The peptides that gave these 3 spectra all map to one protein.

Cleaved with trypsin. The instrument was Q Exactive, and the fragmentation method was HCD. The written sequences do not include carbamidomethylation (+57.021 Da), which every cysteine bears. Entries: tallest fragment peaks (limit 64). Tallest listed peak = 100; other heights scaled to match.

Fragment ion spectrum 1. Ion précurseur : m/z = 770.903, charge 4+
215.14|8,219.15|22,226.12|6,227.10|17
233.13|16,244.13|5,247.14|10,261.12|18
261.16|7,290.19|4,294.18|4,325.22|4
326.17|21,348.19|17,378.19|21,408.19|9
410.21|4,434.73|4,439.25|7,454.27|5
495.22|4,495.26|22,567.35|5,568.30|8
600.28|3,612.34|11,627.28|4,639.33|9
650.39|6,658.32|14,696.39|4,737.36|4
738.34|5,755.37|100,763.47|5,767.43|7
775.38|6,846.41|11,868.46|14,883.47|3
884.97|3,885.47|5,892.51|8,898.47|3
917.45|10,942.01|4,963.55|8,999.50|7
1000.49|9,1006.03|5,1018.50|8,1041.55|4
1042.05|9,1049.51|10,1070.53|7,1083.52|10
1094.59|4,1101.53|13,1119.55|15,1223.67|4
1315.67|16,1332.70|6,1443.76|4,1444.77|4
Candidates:
* FVYLDHAATTPVKPEVLEAMLPYFSNK - secure
Explained peaks: y6 = 755.37, y4 = 495.26, a2 = 219.15, PEV internal = 326.17, y6^2 = 378.19, PY internal = 261.12, y3 = 348.19, PE internal = 227.10, PY-CO internal = 233.13, b12 = 1315.67, b10 = 1119.55, y7 = 868.46, y5 = 658.32, b10-H2O = 1101.53, b7 = 846.41, b2 = 247.14, b8 = 917.45, b9-H2O = 1000.49, PEVLEA internal = 639.33, b19^2 isotope = 1042.05, PYF internal = 408.19, b9 = 1018.50, PEVLE internal = 568.30, PEVL internal = 439.25, y2 = 261.16, y8 = 999.50, y9 = 1070.53, PVKPEV internal = 650.39, b6 = 775.38, y2-NH3 = 244.13, VKPE internal = 454.27, b18^2 = 1006.03, y6-NH3 = 738.34, b16^2 isotope = 885.47, PYFS internal = 495.22, b19^2 = 1041.55, b3 = 410.21, y6-H2O = 737.36, y7^2 = 434.73, b13 isotope = 1444.77, b13 = 1443.76, PVK internal = 325.22, y15^2 = 883.47, b16^2 = 884.97

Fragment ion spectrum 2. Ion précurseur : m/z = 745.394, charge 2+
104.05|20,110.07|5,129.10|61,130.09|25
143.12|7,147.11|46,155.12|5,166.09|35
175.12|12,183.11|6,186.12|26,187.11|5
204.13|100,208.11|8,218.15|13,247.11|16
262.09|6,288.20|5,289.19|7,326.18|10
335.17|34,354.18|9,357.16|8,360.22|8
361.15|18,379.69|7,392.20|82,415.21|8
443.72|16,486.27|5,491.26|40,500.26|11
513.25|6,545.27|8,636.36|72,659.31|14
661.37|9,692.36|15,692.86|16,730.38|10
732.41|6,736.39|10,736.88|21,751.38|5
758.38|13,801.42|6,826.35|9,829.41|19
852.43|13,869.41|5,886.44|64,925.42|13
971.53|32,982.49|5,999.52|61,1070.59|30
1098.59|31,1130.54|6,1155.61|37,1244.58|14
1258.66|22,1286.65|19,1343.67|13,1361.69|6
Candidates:
* RASTENVAGIVGMGK - secure
Explained peaks: y2 = 204.13, y4 = 392.20, b9 = 886.44, y1-H2O = 129.10, b10 = 999.52, y1 = 147.11, y5 = 491.26, b12 = 1155.61, y3 = 335.17, a10 = 971.53, b11 = 1098.59, a11 = 1070.59, y2-H2O = 186.12, y1-NH3 = 130.09, a13 = 1258.66, precursor-NH3^2 = 736.88, immonium M = 104.05, b8 = 829.41, b13 = 1286.65, b9^2 = 443.72, b6 = 659.31, b7 = 758.38, b14 = 1343.67, b10^2 = 500.26, a7 = 730.38, precursor-H2O^2 = 736.39, y7 = 661.37, b5 = 545.27, b8^2 = 415.21, b7^2 = 379.69, y8 = 732.41, a8 = 801.42, y2-NH3 = 187.11, b9-NH3 = 869.41, b10-NH3 = 982.49

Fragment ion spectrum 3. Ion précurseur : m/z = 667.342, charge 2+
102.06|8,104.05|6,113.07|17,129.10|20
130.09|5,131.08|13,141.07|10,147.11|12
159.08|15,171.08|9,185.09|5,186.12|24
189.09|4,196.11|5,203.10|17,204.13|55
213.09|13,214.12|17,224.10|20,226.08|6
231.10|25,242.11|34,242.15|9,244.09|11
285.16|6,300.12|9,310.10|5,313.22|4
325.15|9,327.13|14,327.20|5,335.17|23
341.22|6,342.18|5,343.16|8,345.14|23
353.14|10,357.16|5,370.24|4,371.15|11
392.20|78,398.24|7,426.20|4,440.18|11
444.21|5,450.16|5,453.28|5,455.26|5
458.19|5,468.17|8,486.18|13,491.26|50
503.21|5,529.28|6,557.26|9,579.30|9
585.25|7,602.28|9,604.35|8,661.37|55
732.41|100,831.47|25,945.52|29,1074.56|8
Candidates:
* ASTENVAGIVGMGK - secure
Explained peaks: y8 = 732.41, y4 = 392.20, y2 = 204.13, y7 = 661.37, y5 = 491.26, b3-H2O = 242.11, y10 = 945.52, TE internal = 231.10, y9 = 831.47, y2-H2O = 186.12, y3 = 335.17, TEN internal = 345.14, y1-H2O = 129.10, TE-CO internal = 203.10, NV internal = 214.12, b2 = 159.08, TEN-H2O internal = 327.13, TE-H2O internal = 213.09, a2 = 131.08, b5-NH3 = 486.18, y1 = 147.11, b4-H2O = 371.15, EN internal = 244.09, b2-H2O = 141.07, AGI internal = 242.15, ST-H2O internal = 171.08, b6 = 602.28, ENV-H2O internal = 325.15, y12-H2O^2 = 579.30, ENV internal = 343.16, immonium E = 102.06, y6 = 604.35, y11 = 1074.56, b6-NH3 = 585.25, EN-H2O internal = 226.08, NVA internal = 285.16, immonium M = 104.05, VAGI internal = 341.22, GIVG internal = 327.20, TENV internal = 444.21, NVAG internal = 342.18, y1-NH3 = 130.09, b5 = 503.21, ST internal = 189.09

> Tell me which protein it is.
Cysteine desulfurase IscS (iscS, A3DDC6, Acetivibrio thermocellus).

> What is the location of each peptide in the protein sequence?
FVYLDHAATTPVKPEVLEAMLPYFSNK (6-32), RASTENVAGIVGMGK (237-251), ASTENVAGIVGMGK (238-251).

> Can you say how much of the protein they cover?
11%, that is 42 of 394 residues.